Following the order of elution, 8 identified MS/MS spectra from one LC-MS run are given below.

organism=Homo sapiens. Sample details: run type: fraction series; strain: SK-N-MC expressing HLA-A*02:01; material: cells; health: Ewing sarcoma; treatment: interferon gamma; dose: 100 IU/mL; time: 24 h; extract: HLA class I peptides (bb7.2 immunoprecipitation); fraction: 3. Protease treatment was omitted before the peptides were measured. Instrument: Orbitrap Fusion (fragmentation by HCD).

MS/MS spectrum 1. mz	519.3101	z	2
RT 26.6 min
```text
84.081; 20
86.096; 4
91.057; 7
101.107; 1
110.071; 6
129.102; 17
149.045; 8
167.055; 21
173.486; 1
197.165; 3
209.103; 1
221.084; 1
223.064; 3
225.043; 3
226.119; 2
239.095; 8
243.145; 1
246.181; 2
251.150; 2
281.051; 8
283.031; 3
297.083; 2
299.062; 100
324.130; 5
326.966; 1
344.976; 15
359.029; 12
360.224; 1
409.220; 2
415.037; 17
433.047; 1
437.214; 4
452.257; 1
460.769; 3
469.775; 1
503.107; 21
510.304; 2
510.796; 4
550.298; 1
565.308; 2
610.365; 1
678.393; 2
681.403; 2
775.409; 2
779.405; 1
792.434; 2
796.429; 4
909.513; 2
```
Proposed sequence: KIDAHLNKV
Estimated confidence: fairly high, 90%
Runners-up: n/a
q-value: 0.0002
Protein's organism: Homo sapiens
Identified fragments:
```text
84.081; 20 <imm(K-NH3)>
86.096; 4 <imm(L/I)>
91.057; 7 <none>
101.107; 1 <a1>
110.071; 6 <imm(H)>
129.102; 17 <none>
149.045; 8 <none>
167.055; 21 <none>
173.486; 1 <none>
197.165; 3 <none>
209.103; 1 <none>
221.084; 1 <none>
223.064; 3 <none>
225.043; 3 <none>
226.119; 2 <none>
239.095; 8 <none>
243.145; 1 <none>
246.181; 2 <y2>
251.150; 2 <none>
281.051; 8 <none>
283.031; 3 <none>
297.083; 2 <none>
299.062; 100 <none>
324.130; 5 <none>
326.966; 1 <none>
344.976; 15 <none>
359.029; 12 <none>
360.224; 1 <y3>
409.220; 2 <none>
415.037; 17 <none>
433.047; 1 <none>
437.214; 4 <none>
452.257; 1 <b8-NH3 2+>
460.769; 3 <b8 2+>
469.775; 1 <none>
503.107; 21 <none>
510.304; 2 <precursor-H2O 2+>
510.796; 4 <precursor-NH3 2+>
550.298; 1 <none>
565.308; 2 <b5>
610.365; 1 <y5>
678.393; 2 <b6>
681.403; 2 <y6>
775.409; 2 <b7-NH3>
779.405; 1 <y7-NH3>
792.434; 2 <b7>
796.429; 4 <y7>
909.513; 2 <y8>
```

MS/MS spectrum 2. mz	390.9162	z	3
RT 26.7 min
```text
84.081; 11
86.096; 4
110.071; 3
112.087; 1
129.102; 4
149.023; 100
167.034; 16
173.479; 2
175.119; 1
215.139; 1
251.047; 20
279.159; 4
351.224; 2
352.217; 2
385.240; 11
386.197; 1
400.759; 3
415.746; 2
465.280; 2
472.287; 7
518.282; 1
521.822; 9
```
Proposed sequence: KLEERLKRV
Estimated confidence: fairly high, 90%
Runners-up: n/a
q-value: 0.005
Protein's organism: Homo sapiens
Identified fragments:
```text
84.081; 11 <imm(K-NH3)>
86.096; 4 <imm(L/I)>
110.071; 3 <none>
112.087; 1 <imm(R-NH3)>
129.102; 4 <none>
149.023; 100 <none>
167.034; 16 <none>
173.479; 2 <none>
175.119; 1 <none>
215.139; 1 <none>
251.047; 20 <none>
279.159; 4 <none>
351.224; 2 <none>
352.217; 2 <none>
385.240; 11 <precursor-NH3 3+>
386.197; 1 <none>
400.759; 3 <y6 2+>
415.746; 2 <none>
465.280; 2 <y7 2+>
472.287; 7 <none>
518.282; 1 <none>
521.822; 9 <y8 2+>
```

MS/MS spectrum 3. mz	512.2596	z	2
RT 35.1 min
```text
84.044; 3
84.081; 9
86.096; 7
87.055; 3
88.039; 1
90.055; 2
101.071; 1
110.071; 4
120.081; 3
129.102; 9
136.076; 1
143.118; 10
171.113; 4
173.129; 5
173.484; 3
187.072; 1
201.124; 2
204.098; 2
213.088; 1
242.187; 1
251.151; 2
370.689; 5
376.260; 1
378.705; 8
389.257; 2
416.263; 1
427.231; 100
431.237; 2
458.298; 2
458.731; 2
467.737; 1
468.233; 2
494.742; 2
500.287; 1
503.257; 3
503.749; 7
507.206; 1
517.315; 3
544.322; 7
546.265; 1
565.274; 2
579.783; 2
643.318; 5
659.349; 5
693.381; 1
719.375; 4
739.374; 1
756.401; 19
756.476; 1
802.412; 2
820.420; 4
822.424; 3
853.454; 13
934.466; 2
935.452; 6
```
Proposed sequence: KLFQSDTNA
Estimated confidence: high, 99%
Runners-up: n/a
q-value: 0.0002
Protein's organism: Homo sapiens
Identified fragments:
```text
84.044; 3 <imm(Q-NH3)>
84.081; 9 <imm(K-NH3)>
86.096; 7 <imm(L/I)>
87.055; 3 <imm(N)>
88.039; 1 <imm(D)>
90.055; 2 <y1>
101.071; 1 <imm(Q)>
110.071; 4 <none>
120.081; 3 <imm(F)>
129.102; 9 <none>
136.076; 1 <none>
143.118; 10 <none>
171.113; 4 <none>
173.129; 5 <none>
173.484; 3 <none>
187.072; 1 <y2-NH3>
201.124; 2 <none>
204.098; 2 <y2>
213.088; 1 <none>
242.187; 1 <b2>
251.151; 2 <none>
370.689; 5 <none>
376.260; 1 <none>
378.705; 8 <none>
389.257; 2 <b3>
416.263; 1 <none>
427.231; 100 <none>
431.237; 2 <none>
458.298; 2 <none>
458.731; 2 <b8-H2O 2+>
467.737; 1 <b8 2+>
468.233; 2 <none>
494.742; 2 <none>
500.287; 1 <b4-NH3>
503.257; 3 <precursor-H2O 2+>
503.749; 7 <precursor-NH3 2+>
507.206; 1 <y5>
517.315; 3 <b4>
544.322; 7 <none>
546.265; 1 <none>
565.274; 2 <none>
579.783; 2 <none>
643.318; 5 <none>
659.349; 5 <none>
693.381; 1 <none>
719.375; 4 <b6>
739.374; 1 <none>
756.401; 19 <none>
756.476; 1 <none>
802.412; 2 <b7-H2O>
820.420; 4 <b7>
822.424; 3 <none>
853.454; 13 <none>
934.466; 2 <b8>
935.452; 6 <none>
```

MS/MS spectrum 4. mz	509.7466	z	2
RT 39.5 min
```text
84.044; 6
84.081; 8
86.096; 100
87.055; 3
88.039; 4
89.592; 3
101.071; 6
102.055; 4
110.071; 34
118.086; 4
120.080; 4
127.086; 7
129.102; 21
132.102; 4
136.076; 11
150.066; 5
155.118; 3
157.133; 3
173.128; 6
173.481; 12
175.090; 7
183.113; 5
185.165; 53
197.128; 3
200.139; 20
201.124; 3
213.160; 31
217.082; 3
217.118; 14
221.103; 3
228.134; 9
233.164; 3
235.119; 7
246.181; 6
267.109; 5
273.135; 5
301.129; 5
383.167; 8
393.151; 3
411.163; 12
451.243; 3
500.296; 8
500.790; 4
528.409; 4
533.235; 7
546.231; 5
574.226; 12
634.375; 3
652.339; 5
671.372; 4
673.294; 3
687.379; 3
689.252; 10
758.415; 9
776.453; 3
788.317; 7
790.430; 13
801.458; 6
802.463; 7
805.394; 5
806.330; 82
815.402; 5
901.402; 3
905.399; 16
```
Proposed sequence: IVGSEHYDV
Estimated confidence: high, 98%
Runners-up: n/a
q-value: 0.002
Protein's organism: Homo sapiens
Identified fragments:
```text
84.044; 6 <imm(E-H2O)>
84.081; 8 <none>
86.096; 100 <imm(L/I)>
87.055; 3 <none>
88.039; 4 <imm(D)>
89.592; 3 <none>
101.071; 6 <none>
102.055; 4 <imm(E)>
110.071; 34 <imm(H)>
118.086; 4 <y1>
120.080; 4 <none>
127.086; 7 <none>
129.102; 21 <none>
132.102; 4 <none>
136.076; 11 <imm(Y)>
150.066; 5 <none>
155.118; 3 <none>
157.133; 3 <none>
173.128; 6 <none>
173.481; 12 <none>
175.090; 7 <none>
183.113; 5 <none>
185.165; 53 <a2>
197.128; 3 <none>
200.139; 20 <none>
201.124; 3 <none>
213.160; 31 <b2>
217.082; 3 <internal SE>
217.118; 14 <none>
221.103; 3 <none>
228.134; 9 <none>
233.164; 3 <none>
235.119; 7 <none>
246.181; 6 <none>
267.109; 5 <internal EH>
273.135; 5 <internal HY-CO>
301.129; 5 <internal HY>
383.167; 8 <none>
393.151; 3 <none>
411.163; 12 <internal GSEH>
451.243; 3 <none>
500.296; 8 <none>
500.790; 4 <none>
528.409; 4 <none>
533.235; 7 <y4>
546.231; 5 <none>
574.226; 12 <none>
634.375; 3 <none>
652.339; 5 <none>
671.372; 4 <none>
673.294; 3 <none>
687.379; 3 <none>
689.252; 10 <none>
758.415; 9 <none>
776.453; 3 <none>
788.317; 7 <y7-H2O>
790.430; 13 <none>
801.458; 6 <none>
802.463; 7 <none>
805.394; 5 <none>
806.330; 82 <y7>
815.402; 5 <none>
901.402; 3 <b8>
905.399; 16 <y8>
```

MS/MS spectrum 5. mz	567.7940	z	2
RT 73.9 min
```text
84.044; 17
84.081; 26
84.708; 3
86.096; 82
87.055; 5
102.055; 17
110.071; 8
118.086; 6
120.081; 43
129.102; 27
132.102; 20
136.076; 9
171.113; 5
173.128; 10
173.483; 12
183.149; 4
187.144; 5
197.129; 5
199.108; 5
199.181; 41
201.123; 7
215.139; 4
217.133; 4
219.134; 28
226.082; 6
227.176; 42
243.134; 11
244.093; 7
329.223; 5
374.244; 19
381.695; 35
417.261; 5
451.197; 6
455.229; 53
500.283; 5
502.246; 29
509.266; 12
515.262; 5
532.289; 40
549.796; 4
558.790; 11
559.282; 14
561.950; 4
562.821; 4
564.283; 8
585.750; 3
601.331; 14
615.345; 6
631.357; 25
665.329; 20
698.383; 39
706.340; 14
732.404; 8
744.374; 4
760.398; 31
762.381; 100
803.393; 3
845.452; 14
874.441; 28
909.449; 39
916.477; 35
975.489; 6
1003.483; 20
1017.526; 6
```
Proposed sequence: RFLDVENEL
Estimated confidence: high, 99%
Runners-up: n/a
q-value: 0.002
Protein's organism: Homo sapiens
Identified fragments:
```text
84.044; 17 <imm(E-H2O)>
84.081; 26 <none>
84.708; 3 <none>
86.096; 82 <imm(L/I)>
87.055; 5 <imm(N)>
102.055; 17 <imm(E)>
110.071; 8 <none>
118.086; 6 <none>
120.081; 43 <imm(F)>
129.102; 27 <none>
132.102; 20 <y1>
136.076; 9 <none>
171.113; 5 <none>
173.128; 10 <none>
173.483; 12 <none>
183.149; 4 <none>
187.144; 5 <none>
197.129; 5 <none>
199.108; 5 <none>
199.181; 41 <none>
201.123; 7 <none>
215.139; 4 <none>
217.133; 4 <none>
219.134; 28 <none>
226.082; 6 <none>
227.176; 42 <none>
243.134; 11 <y2-H2O>
244.093; 7 <none>
329.223; 5 <none>
374.244; 19 <none>
381.695; 35 <none>
417.261; 5 <b3>
451.197; 6 <none>
455.229; 53 <none>
500.283; 5 <none>
502.246; 29 <b8 2+>
509.266; 12 <none>
515.262; 5 <b4-NH3>
532.289; 40 <b4>
549.796; 4 <none>
558.790; 11 <precursor-H2O 2+>
559.282; 14 <precursor-NH3 2+>
561.950; 4 <none>
562.821; 4 <none>
564.283; 8 <none>
585.750; 3 <none>
601.331; 14 <none>
615.345; 6 <none>
631.357; 25 <b5>
665.329; 20 <none>
698.383; 39 <none>
706.340; 14 <none>
732.404; 8 <a6>
744.374; 4 <none>
760.398; 31 <b6>
762.381; 100 <none>
803.393; 3 <none>
845.452; 14 <none>
874.441; 28 <b7>
909.449; 39 <none>
916.477; 35 <none>
975.489; 6 <a8>
1003.483; 20 <b8>
1017.526; 6 <none>
```
Further peaks fit a co-eluting peptide: LLFPTIERM(ox), 2+, precursor 568.31. Ions: b2 227.176, b3 374.244, y3 451.197, y4 564.283, y5 665.329, y6 762.381, y7 909.449

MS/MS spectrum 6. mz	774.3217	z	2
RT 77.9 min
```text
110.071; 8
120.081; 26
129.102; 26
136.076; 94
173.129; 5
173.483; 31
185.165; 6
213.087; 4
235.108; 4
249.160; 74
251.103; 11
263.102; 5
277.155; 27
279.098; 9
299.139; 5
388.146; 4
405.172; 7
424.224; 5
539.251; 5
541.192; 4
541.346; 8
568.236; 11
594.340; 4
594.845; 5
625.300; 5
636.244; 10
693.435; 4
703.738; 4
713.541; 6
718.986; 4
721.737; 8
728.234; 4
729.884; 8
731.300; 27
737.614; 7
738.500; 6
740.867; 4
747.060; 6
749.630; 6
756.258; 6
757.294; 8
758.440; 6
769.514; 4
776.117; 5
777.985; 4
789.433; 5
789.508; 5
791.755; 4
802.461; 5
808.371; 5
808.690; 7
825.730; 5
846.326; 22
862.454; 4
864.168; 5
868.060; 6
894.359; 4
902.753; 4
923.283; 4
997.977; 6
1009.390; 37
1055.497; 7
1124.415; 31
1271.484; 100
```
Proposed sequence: YIFDYDYYRDD
Estimated confidence: high, 99%
Runners-up: n/a
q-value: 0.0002
Protein's organism: Homo sapiens
Identified fragments:
```text
110.071; 8 <none>
120.081; 26 <imm(F)>
129.102; 26 <none>
136.076; 94 <imm(Y)>
173.129; 5 <none>
173.483; 31 <none>
185.165; 6 <none>
213.087; 4 <none>
235.108; 4 <internal FD-CO>
249.160; 74 <a2>
251.103; 11 <internal DY-CO>
263.102; 5 <internal FD>
277.155; 27 <b2>
279.098; 9 <internal DY>
299.139; 5 <none>
388.146; 4 <y3-NH3>
405.172; 7 <y3>
424.224; 5 <b3>
539.251; 5 <b4>
541.192; 4 <internal FDYD>
541.346; 8 <none>
568.236; 11 <y4>
594.340; 4 <none>
594.845; 5 <none>
625.300; 5 <none>
636.244; 10 <y9 2+>
693.435; 4 <none>
703.738; 4 <none>
713.541; 6 <none>
718.986; 4 <none>
721.737; 8 <none>
728.234; 4 <none>
729.884; 8 <none>
731.300; 27 <y5>
737.614; 7 <none>
738.500; 6 <none>
740.867; 4 <none>
747.060; 6 <none>
749.630; 6 <none>
756.258; 6 <none>
757.294; 8 <none>
758.440; 6 <none>
769.514; 4 <none>
776.117; 5 <none>
777.985; 4 <none>
789.433; 5 <none>
789.508; 5 <none>
791.755; 4 <none>
802.461; 5 <none>
808.371; 5 <none>
808.690; 7 <none>
825.730; 5 <none>
846.326; 22 <y6>
862.454; 4 <none>
864.168; 5 <none>
868.060; 6 <none>
894.359; 4 <none>
902.753; 4 <none>
923.283; 4 <none>
997.977; 6 <none>
1009.390; 37 <y7>
1055.497; 7 <none>
1124.415; 31 <y8>
1271.484; 100 <y9>
```

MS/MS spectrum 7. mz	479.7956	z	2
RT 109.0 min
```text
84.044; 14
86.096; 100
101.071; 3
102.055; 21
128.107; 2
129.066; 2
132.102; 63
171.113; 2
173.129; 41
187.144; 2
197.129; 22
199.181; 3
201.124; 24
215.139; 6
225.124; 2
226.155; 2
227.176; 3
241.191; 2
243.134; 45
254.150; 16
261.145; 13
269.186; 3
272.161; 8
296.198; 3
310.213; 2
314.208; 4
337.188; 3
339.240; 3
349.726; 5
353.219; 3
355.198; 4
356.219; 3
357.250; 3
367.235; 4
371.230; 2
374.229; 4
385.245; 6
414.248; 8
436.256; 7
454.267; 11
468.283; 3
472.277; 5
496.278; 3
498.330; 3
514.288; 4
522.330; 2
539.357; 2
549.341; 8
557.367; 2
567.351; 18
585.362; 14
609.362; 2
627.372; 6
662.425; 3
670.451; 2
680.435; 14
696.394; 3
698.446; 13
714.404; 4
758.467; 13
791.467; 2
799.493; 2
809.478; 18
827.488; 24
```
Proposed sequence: TVLATVLEL
Estimated confidence: high, 99%
Runners-up: n/a
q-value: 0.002
Protein's organism: Homo sapiens
Identified fragments:
```text
84.044; 14 <imm(E-H2O)>
86.096; 100 <imm(L/I)>
101.071; 3 <none>
102.055; 21 <imm(E)>
128.107; 2 <none>
129.066; 2 <none>
132.102; 63 <y1>
171.113; 2 <none>
173.129; 41 <a2>
187.144; 2 <none>
197.129; 22 <none>
199.181; 3 <none>
201.124; 24 <b2>
215.139; 6 <none>
225.124; 2 <none>
226.155; 2 <none>
227.176; 3 <none>
241.191; 2 <none>
243.134; 45 <y2-H2O>
254.150; 16 <internal ATV-H2O>
261.145; 13 <y2>
269.186; 3 <none>
272.161; 8 <internal ATV>
296.198; 3 <b3-H2O>
310.213; 2 <none>
314.208; 4 <b3>
337.188; 3 <none>
339.240; 3 <none>
349.726; 5 <none>
353.219; 3 <none>
355.198; 4 <none>
356.219; 3 <y3-H2O>
357.250; 3 <a4>
367.235; 4 <b4-H2O>
371.230; 2 <none>
374.229; 4 <y3>
385.245; 6 <b4>
414.248; 8 <none>
436.256; 7 <none>
454.267; 11 <none>
468.283; 3 <b5-H2O>
472.277; 5 <none>
496.278; 3 <none>
498.330; 3 <none>
514.288; 4 <none>
522.330; 2 <none>
539.357; 2 <none>
549.341; 8 <none>
557.367; 2 <a6>
567.351; 18 <b6-H2O>
585.362; 14 <b6>
609.362; 2 <none>
627.372; 6 <y6-H2O>
662.425; 3 <none>
670.451; 2 <a7>
680.435; 14 <b7-H2O>
696.394; 3 <none>
698.446; 13 <b7>
714.404; 4 <none>
758.467; 13 <y7>
791.467; 2 <none>
799.493; 2 <a8>
809.478; 18 <b8-H2O>
827.488; 24 <b8>
```

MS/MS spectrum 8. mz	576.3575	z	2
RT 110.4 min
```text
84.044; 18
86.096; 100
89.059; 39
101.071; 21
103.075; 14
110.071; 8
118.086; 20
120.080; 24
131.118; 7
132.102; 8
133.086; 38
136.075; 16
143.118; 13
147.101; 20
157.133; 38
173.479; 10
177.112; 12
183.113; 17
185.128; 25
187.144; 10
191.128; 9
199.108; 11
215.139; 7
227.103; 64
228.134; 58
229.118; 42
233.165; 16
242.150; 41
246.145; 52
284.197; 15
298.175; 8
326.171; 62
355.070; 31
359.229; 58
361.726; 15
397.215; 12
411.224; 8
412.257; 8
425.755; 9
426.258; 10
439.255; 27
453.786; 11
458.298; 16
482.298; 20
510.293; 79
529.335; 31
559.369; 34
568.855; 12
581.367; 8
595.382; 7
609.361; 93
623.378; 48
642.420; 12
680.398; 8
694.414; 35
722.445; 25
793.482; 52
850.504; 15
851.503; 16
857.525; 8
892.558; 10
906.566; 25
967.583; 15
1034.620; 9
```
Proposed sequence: ALPEVLAVIQV
Estimated confidence: high, 99%
Runners-up: n/a
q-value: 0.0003
Protein's organism: Homo sapiens
Identified fragments:
```text
84.044; 18 <imm(E-H2O)>
86.096; 100 <imm(L/I)>
89.059; 39 <none>
101.071; 21 <imm(Q)>
103.075; 14 <none>
110.071; 8 <none>
118.086; 20 <y1>
120.080; 24 <none>
131.118; 7 <none>
132.102; 8 <none>
133.086; 38 <none>
136.075; 16 <none>
143.118; 13 <none>
147.101; 20 <none>
157.133; 38 <a2>
173.479; 10 <none>
177.112; 12 <none>
183.113; 17 <none>
185.128; 25 <b2>
187.144; 10 <none>
191.128; 9 <none>
199.108; 11 <internal PE-CO>
215.139; 7 <none>
227.103; 64 <internal PE>
228.134; 58 <y2-H2O>
229.118; 42 <y2-NH3>
233.165; 16 <none>
242.150; 41 <internal IQ>
246.145; 52 <y2>
284.197; 15 <internal VLA>
298.175; 8 <none>
326.171; 62 <internal PEV>
355.070; 31 <none>
359.229; 58 <y3>
361.726; 15 <none>
397.215; 12 <none>
411.224; 8 <b4>
412.257; 8 <internal AVIQ>
425.755; 9 <none>
426.258; 10 <none>
439.255; 27 <internal LPEV>
453.786; 11 <none>
458.298; 16 <y4>
482.298; 20 <a5>
510.293; 79 <b5>
529.335; 31 <y5>
559.369; 34 <none>
568.855; 12 <none>
581.367; 8 <none>
595.382; 7 <a6>
609.361; 93 <internal PEVLAV>
623.378; 48 <b6>
642.420; 12 <y6>
680.398; 8 <none>
694.414; 35 <b7>
722.445; 25 <none>
793.482; 52 <b8>
850.504; 15 <none>
851.503; 16 <none>
857.525; 8 <none>
892.558; 10 <none>
906.566; 25 <b9>
967.583; 15 <y9>
1034.620; 9 <b10>
```